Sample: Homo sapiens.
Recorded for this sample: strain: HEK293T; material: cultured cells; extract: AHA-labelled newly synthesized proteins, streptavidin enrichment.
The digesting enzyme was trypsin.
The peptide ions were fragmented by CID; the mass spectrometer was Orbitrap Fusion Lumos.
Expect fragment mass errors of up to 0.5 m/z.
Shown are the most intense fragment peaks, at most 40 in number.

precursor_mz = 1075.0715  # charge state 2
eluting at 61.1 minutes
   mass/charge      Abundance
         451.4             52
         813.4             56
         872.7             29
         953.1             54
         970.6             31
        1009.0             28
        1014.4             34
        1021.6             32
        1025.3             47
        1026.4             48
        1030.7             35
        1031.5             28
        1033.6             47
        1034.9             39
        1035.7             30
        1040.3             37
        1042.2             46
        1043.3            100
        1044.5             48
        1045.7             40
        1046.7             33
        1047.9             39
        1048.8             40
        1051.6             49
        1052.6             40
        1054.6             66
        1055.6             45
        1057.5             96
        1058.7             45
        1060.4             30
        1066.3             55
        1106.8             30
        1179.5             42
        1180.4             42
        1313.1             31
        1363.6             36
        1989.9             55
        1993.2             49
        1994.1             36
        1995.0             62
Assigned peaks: 451.4 (y1) | 970.6 (y6) | 1066.3 (p-H2O²⁺) | 1179.5 (b8) | 1363.6 (b10)
Proposed peptide: (+304.21)-LAGMEEEDLAFSTK(+304.21)
ID confidence: low, 60%
Other candidates: something unlisted (low, 40%)
Measured neutral mass: 2148.128 Da